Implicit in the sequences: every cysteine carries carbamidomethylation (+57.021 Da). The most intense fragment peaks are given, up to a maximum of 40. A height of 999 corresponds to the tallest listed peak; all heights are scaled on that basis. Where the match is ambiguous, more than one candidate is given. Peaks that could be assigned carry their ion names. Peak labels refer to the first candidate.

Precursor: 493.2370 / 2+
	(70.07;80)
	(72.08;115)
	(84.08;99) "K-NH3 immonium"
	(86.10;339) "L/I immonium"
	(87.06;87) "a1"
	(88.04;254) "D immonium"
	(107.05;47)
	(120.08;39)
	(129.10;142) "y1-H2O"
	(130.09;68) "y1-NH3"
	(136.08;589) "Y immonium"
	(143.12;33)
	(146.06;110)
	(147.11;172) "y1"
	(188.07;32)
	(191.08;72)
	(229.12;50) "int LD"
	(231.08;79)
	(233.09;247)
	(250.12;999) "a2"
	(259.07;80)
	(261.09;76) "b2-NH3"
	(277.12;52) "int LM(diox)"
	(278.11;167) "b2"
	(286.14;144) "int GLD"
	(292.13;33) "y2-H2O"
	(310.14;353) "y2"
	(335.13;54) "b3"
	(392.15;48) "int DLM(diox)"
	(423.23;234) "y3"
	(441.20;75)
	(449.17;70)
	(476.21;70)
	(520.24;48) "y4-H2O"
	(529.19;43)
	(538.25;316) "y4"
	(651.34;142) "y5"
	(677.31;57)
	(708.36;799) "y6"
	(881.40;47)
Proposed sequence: NYGLDLM(diox)K (confidence 90%)
PTMs: dioxidation on M7; Chemical formula: C42H68N10O15S; Error: +0.8 ppm; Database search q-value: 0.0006; From protein: T-complex protein 1 subunit alpha (SMACR_01159, A0A8S8ZE46); Position in protein: 497-504; Precursor neutral mass: 984.459 Da; Stretches of unproven order: N1-Y2

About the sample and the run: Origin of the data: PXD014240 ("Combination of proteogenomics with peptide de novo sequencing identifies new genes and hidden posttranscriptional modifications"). In terms of species, the sample is from Sordaria macrospora. Recorded for this sample: strain: R19027 (wild type); genotype: wild type; genome: PRJNA391581; material: mycelium; time: 7 days; medium: BMM liquid medium; method: trypsin digestion, pH 8. The sample was digested using trypsin.